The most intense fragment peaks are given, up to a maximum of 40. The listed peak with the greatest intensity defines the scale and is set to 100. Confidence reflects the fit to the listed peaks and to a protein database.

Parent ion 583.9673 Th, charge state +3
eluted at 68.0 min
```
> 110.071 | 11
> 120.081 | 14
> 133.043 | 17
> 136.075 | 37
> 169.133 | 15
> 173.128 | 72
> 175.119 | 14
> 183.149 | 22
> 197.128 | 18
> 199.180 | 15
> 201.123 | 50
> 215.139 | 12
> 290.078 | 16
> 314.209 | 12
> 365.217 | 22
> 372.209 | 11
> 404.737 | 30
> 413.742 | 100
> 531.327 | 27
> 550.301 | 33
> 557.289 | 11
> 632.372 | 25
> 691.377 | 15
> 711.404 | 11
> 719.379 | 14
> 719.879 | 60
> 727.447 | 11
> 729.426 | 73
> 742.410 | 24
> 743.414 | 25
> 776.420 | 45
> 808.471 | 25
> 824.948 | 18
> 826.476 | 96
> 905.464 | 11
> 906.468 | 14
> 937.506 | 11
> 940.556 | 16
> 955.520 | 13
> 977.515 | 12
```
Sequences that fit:
#1 SLLTGYC[Carbamidomethyl]EPPTGVSLR (high, 99%)
Modifications: carbamidomethylation on C7; Molecular formula: C76H124N20O25S; Mass error: +1.9 ppm; Explained intensity: 62%; Backbone bonds with an ion: 8 of 15; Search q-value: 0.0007; Protein match: Cytochrome c-1 (Cyc1, D3ZFQ8); Peptide ends: one end was not made by the enzyme; Residues the ladder does not order: S1-L2, T4-C7, G12-L15
Marked peaks: imm. C(cam) (133.043) | imm. Y (136.075) | a2+ (173.128) | y1+ (175.119) | internal LT-H2O (197.128) | b2+ (201.123) | internal LT (215.139) | internal C[Carbamidomethyl]E (290.078) | b3+ (314.209) | y7++ (365.217) | y8-H2O++ (404.737) | y8++ (413.742) | y5+ (531.327) | y6+ (632.372) | y7+ (729.426) | y8-H2O+ (808.471) | y8+ (826.476) | y9-H2O+ (937.506) | y9+ (955.520)

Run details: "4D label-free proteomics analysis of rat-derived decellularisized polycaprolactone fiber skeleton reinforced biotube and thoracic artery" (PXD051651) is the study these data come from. Taxonomy: Rattus norvegicus. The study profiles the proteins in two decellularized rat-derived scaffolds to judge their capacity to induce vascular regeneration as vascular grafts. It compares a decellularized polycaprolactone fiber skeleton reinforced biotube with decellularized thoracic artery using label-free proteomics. Decellularized scaffolds trypsin-digested; peptides separated on EASY-nLC 1000 nano-UHPLC, NSI ionization, analysed label-free (4D) on Orbitrap Exploris 480. Protease used: trypsin. Dissociation method: HCD.